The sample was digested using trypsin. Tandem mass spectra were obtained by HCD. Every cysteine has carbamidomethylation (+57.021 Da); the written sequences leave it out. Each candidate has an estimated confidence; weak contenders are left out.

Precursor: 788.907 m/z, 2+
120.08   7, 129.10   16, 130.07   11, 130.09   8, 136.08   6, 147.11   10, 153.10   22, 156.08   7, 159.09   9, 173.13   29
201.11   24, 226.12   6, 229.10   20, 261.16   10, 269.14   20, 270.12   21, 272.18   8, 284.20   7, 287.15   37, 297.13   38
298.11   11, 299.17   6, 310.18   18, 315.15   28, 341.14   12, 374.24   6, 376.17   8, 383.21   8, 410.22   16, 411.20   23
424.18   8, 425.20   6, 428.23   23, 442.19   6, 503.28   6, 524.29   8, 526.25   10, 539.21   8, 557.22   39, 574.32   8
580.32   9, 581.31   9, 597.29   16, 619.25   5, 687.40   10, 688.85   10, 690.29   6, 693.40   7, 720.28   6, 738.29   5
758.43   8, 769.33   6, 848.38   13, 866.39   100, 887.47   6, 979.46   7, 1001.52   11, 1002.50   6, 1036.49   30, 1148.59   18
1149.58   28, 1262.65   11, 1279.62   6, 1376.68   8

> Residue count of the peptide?
It has 14 residues.

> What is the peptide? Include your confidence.
  QWILGLPGDATDYK: 99%

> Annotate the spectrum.
129.10 (y1-H2O) | 130.09 (y1-NH3) | 136.08 (imm Y) | 147.11 (y1) | 159.09 (imm W) | 284.20 (ILG internal) | 287.15 (a2) | 297.13 (b2-H2O) | 298.11 (b2-NH3) | 310.18 (y2) | 315.15 (b2) | 341.14 (PGDA internal) | 376.17 (y7-H2O²⁺) | 410.22 (b3-H2O) | 411.20 (b3-NH3) | 425.20 (y3) | 428.23 (b3) | 442.19 (PGDAT internal) | 524.29 (b4-NH3) | 526.25 (y4) | 557.22 (PGDATD internal) | 580.32 (b5-H2O) | 581.31 (b5-NH3) | 597.29 (y5) | 693.40 (b6-H2O) | 769.33 (y7) | 848.38 (y8-H2O) | 866.39 (y8) | 979.46 (y9) | 1036.49 (y10) | 1149.58 (y11) | 1262.65 (y12)

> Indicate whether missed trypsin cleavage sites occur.
Count: 0.